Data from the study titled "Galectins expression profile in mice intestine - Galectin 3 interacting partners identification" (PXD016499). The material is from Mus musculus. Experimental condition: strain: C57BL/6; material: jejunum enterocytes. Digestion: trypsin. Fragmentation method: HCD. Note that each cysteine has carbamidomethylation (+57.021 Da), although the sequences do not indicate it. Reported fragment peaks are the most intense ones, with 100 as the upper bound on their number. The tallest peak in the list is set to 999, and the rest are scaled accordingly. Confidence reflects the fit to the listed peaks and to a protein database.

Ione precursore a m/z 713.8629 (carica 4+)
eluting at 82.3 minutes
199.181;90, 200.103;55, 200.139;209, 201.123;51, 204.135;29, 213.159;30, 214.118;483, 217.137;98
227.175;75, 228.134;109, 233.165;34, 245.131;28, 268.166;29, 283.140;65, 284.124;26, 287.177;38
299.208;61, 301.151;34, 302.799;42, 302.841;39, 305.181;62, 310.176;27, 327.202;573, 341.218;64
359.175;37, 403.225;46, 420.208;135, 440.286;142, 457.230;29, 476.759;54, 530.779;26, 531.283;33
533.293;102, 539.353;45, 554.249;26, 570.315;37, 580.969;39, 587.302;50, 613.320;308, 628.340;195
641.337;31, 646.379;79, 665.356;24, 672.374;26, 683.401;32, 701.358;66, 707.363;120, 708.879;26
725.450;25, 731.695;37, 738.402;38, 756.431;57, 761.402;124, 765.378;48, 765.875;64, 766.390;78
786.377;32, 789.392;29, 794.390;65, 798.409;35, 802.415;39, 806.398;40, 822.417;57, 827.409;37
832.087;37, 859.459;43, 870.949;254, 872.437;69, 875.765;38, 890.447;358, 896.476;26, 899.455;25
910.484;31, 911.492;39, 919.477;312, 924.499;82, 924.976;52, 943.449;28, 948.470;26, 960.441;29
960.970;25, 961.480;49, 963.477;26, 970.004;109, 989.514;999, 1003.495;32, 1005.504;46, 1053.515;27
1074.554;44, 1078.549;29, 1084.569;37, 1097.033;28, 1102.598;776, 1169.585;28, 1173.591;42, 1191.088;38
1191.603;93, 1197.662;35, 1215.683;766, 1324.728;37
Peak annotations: 403.225 [y3 +VER], 531.283 [y5 +GA], 628.340 [y6 +P], 756.431 [y7 +K], 802.415 [y14++], 924.499 [y16++ +MI], 1053.515 [y18++ +EE], 1097.033 [y19++ +S], 731.695 [y19+++], 765.378 [y20+++ +T], 1191.088 [y21++ +S], 794.390 [y21+++], 832.087 [y22+++ +L], 875.765 [y23+++ +M], 228.134 [b2 +NL], 359.175 [b3 +M], 457.230 [y4-NH3], 665.356 [y12-NH3++], 200.139 [a2]
Top candidate: NLMLSTSEEMIEKEFNSIKPGAVER (confidence 0.90)
Mods: none; Chemical formula: C122H202N32O42S2; Calculated monoisotopic mass: 2851.4096 Da; Precursor error: +4.5 ppm; Bond coverage: 12 of 24; Observed mass: 2851.422 Da